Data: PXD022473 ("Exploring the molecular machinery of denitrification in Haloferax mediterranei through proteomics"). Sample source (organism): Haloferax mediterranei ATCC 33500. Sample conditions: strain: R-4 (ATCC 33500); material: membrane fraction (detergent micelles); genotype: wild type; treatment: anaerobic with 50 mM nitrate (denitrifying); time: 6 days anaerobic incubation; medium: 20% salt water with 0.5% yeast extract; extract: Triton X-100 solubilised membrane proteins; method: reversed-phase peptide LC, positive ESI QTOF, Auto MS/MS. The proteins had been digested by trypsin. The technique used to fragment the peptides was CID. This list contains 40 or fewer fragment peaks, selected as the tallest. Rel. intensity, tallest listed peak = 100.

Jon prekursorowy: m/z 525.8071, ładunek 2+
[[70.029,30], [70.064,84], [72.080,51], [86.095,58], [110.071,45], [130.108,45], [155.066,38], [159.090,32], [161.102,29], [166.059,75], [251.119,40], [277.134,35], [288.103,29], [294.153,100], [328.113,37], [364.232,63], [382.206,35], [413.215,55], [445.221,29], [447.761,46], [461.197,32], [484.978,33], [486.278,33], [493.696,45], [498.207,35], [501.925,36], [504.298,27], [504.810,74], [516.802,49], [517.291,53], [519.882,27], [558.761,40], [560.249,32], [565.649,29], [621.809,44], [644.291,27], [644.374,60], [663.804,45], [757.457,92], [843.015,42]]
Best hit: none found